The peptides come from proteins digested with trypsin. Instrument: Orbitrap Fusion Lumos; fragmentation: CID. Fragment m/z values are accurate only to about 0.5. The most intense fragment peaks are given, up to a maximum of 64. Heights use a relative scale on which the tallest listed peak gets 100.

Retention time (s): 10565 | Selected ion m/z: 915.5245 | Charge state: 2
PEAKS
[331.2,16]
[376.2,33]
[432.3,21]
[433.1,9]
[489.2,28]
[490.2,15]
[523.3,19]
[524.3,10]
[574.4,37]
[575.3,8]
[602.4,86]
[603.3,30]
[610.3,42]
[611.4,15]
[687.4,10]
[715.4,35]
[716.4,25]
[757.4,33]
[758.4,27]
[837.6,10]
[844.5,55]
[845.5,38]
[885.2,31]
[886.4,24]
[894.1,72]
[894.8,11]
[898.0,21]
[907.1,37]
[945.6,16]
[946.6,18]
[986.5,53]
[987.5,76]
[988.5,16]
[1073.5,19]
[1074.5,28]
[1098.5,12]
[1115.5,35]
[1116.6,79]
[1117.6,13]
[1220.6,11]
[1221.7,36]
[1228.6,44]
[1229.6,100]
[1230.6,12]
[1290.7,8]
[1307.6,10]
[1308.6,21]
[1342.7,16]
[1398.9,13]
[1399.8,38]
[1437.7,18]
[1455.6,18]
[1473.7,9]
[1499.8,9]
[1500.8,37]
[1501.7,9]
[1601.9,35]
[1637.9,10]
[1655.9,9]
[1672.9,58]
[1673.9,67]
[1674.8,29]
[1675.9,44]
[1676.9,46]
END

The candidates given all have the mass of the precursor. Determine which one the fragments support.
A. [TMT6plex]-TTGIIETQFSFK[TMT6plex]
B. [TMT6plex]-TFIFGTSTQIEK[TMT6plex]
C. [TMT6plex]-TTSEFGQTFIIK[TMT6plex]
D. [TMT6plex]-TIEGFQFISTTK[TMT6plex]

[TMT6plex]-TTGIIETQFSFK[TMT6plex], choice A. The counts of b and y ions that match are 20 for A, 3 for B, 9 for C and 3 for D.

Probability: 99%
Annotation:
m/z 602.4: b4
m/z 844.5: b6
m/z 986.5: y6
m/z 1228.6: y8
m/z 610.3: y3
m/z 845.5: b6+i
m/z 574.4: a4
m/z 1115.5: y7
m/z 715.4: b5
m/z 376.2: y1
m/z 757.4: y4
m/z 603.3: b4+i
m/z 489.2: b3
m/z 432.3: b2
m/z 1073.5: b8
m/z 523.3: y2
m/z 1437.7: b11-NH3
m/z 331.2: b1
m/z 945.6: b7
m/z 611.4: y3+i
m/z 1398.9: y10
m/z 1098.5: y7-NH3
m/z 1220.6: b9
m/z 1307.6: b10
m/z 687.4: a5
m/z 1499.8: y11
m/z 1290.7: b10-NH3